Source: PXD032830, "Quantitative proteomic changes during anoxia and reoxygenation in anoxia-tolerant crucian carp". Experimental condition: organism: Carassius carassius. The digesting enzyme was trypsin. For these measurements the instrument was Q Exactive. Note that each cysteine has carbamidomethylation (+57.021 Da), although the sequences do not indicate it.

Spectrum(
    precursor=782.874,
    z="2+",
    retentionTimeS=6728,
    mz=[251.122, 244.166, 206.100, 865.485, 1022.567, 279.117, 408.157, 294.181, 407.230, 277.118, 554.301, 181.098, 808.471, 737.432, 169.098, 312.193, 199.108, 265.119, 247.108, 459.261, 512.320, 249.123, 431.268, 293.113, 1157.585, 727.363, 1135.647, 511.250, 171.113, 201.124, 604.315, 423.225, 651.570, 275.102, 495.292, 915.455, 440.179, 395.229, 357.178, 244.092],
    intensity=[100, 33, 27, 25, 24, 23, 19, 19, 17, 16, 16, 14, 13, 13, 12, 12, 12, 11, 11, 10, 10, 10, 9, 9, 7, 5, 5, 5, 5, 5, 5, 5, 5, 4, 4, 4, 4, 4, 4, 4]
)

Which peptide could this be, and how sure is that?
1. MFEYEPTIFYPK - very high

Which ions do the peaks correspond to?
171.113: int. PT-28
181.098: int. PT-18
199.108: int. PT
244.166: y2
249.123: int. FE-28
251.122: a2
265.119: int. EY-28
275.102: int. EY-18
277.118: int. FE
279.117: b2
293.113: int. EY
294.181: int. PTI-18
312.193: int. PTI
407.230: y3
408.157: b3
459.261: int. PTIF
554.301: y4
865.485: y7
1157.585: y9

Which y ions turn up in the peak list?
y2, y3, y4, y7 and y9.

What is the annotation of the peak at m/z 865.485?
At m/z 865.485: y7, corresponding to the last 7 residues (PTIFYPK), charge 1+.